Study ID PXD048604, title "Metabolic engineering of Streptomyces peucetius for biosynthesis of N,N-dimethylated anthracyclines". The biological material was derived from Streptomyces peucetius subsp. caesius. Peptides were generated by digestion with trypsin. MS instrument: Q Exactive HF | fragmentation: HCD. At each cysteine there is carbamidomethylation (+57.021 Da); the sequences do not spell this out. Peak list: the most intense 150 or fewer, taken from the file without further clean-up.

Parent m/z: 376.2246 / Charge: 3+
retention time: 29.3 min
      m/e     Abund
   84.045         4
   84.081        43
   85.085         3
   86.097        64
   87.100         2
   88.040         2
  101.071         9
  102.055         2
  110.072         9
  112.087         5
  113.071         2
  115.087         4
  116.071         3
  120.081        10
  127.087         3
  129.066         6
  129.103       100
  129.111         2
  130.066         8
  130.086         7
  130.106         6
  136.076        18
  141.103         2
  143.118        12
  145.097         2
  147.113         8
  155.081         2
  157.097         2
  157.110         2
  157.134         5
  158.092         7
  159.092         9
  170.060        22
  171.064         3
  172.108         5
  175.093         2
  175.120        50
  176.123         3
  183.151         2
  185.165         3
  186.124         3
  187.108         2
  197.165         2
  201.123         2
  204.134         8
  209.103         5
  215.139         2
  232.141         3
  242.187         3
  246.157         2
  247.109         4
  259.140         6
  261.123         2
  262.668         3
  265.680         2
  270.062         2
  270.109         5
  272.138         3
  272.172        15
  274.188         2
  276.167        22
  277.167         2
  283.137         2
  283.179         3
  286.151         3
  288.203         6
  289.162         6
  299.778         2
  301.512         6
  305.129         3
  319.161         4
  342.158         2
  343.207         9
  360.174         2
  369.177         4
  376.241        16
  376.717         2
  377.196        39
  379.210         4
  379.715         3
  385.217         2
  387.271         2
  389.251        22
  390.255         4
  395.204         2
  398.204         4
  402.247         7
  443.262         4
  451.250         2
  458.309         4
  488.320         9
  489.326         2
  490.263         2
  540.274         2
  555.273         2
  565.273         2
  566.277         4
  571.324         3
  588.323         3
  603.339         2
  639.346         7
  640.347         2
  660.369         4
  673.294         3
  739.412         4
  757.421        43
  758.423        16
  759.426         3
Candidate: AGLKPGDVITR
Posterior probability: 99%
Lower-ranked matches: none
Chemical formula: C49H87N15O15 | Mass error: +1.2 ppm | Neutral mass: 1125.652 Da
Matched peaks: 86.097 imm(L/I), 175.120 y1, 757.421 y7, 84.081 imm(K-NH3), 389.251 y3, 276.167 y2, 758.423 y7 isotope, 101.071 a2, 488.320 y4, 158.092 y1-NH3, 639.346 b7, 129.066 b2, 259.140 y2-NH3, 112.087 imm(R-NH3), 270.109 internal PGD, 660.369 y6, 390.255 y3 isotope, 369.177 internal PGDV, 739.412 y7-H2O, 379.210 y7^2, 443.262 y8^2, 398.204 internal KPGD, 759.426 y7 2nd isotope, 176.123 y1 isotope, 379.715 y7^2 isotope, 283.179 internal KPG, 186.124 y3-H2O^2, 85.085 imm(K-NH3) isotope, 87.100 imm(L/I) isotope, 640.347 b7 isotope, 489.326 y4 isotope, 157.110 y1-H2O, 88.040 imm(D)
Probable second peptide in the scan: HASVYDLPAR, charge 3, m/z 376.87; its peaks: 209.103 b2, 246.157 y2, 343.207 y3, 395.204 b4, 571.324 y5, 673.294 b6